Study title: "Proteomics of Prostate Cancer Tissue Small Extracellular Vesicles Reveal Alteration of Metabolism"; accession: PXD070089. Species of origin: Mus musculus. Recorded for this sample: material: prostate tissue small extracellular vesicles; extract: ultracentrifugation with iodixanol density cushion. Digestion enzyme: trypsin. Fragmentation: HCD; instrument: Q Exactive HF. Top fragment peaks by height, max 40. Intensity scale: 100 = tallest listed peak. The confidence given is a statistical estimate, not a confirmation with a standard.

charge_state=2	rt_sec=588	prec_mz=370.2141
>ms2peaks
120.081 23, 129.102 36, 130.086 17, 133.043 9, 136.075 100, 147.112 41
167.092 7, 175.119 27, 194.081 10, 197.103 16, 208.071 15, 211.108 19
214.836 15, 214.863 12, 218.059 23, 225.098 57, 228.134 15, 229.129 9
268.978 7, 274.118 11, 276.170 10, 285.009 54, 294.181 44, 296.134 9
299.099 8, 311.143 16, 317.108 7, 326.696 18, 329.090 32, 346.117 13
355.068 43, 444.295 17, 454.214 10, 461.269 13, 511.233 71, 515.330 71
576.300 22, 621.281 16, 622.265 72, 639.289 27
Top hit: SHAVVAR 95%
Chemical formula: C31H54N12O9
Monoisotopic mass: 738.4137 Da
Precursor mass error: -0.0 ppm
Measured neutral mass: 738.414 Da
Specificity: one end was not made by the enzyme
Residues whose order the peaks leave open: V4-A6
Annotated peaks: y1 +R (175.119), y4 +VVA (444.295), y5 +A (515.330), y6^2+ +H (326.696), b2 +SH (225.098), b3 +A (296.134), y2-17 (229.129), a2 (197.103)